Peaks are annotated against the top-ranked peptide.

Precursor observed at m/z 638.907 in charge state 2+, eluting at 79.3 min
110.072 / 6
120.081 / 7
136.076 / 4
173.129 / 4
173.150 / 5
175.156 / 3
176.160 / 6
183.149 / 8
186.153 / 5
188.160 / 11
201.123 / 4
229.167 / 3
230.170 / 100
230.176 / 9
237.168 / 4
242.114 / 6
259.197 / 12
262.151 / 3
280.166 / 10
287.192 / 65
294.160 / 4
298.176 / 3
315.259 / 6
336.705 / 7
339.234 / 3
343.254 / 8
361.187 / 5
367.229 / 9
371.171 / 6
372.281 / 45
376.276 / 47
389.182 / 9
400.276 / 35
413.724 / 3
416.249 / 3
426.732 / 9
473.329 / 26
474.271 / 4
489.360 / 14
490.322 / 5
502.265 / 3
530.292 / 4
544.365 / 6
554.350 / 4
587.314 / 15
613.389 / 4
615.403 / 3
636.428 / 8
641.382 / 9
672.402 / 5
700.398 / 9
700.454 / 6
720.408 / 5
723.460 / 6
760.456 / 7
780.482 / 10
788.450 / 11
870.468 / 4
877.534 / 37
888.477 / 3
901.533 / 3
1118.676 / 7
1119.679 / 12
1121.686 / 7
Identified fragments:
* 376.276 = y1
* 489.360 = y2
* 636.428 = y3
* 723.460 = y4
* 780.482 = y5
* 877.534 = y6
* 287.192 = b1
* 400.276 = b2
* 554.350 = b4
* 641.382 = b5
* 788.450 = b6
* 901.533 = b7
* 259.197 = a1
* 372.281 = a2
* 613.389 = a5
* 760.456 = a6
* 242.114 = PGS internal
* 389.182 = PGSF internal
* 502.265 = PGSFI internal
* 120.081 = imm(F)
* 230.170 = tag ion
Assignment: (+229.16)-GLPGSFIK(+229.16) - very high, 99%
Intensity explained: 62%
Bond coverage: 7 of 7
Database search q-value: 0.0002
Measured neutral mass: 1275.799 Da

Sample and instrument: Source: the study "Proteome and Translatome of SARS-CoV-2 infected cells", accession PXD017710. Sample: Homo sapiens. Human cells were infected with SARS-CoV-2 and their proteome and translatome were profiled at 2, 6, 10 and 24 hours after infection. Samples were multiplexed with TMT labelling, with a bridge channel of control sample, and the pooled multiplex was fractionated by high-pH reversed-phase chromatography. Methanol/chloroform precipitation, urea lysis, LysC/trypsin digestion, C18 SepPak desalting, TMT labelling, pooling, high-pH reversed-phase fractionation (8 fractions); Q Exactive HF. The proteins had been digested by trypsin. MS instrument: Q Exactive HF | fragmentation: HCD.